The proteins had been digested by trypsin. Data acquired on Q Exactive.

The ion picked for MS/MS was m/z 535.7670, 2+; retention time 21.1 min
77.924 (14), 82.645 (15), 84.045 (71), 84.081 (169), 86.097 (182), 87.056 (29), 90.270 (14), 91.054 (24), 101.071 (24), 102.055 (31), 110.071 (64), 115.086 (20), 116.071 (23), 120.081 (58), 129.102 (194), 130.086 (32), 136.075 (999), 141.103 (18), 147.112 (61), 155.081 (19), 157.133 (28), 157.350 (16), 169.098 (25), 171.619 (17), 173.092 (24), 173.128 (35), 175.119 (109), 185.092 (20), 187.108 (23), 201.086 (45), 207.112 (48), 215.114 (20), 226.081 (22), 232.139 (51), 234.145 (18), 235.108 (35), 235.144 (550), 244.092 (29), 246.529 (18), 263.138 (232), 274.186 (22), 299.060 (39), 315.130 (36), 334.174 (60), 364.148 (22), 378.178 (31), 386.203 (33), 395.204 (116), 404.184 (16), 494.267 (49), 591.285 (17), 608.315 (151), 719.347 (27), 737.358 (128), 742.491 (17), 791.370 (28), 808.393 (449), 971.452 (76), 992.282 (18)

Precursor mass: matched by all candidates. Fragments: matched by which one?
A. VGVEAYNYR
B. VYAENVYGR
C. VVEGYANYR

B fits best. Totals of matched b and y ions: 2 for A, 10 for B and 2 for C.

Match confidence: 0.99
Peak labels: immonium E-H2O 84.045 | immonium N 87.056 | immonium E 102.055 | immonium Y 136.075 | int(AE-CO) 173.092 | y1 175.119 | int(AE) 201.086 | int(YA-CO) 207.112 | y2-NH3 215.114 | int(EN-H2O) 226.081 | y2 232.139 | int(YA) 235.108 | a2 235.144 | int(EN) 244.092 | b2 263.138 | int(AEN) 315.130 | b3 334.174 | int(YAE) 364.148 | y3-NH3 378.178 | y3 395.204 | y4 494.267 | y5-NH3 591.285 | y5 608.315 | y6-H2O 719.347 | y6 737.358 | y7-NH3 791.370 | y7 808.393 | y8 971.452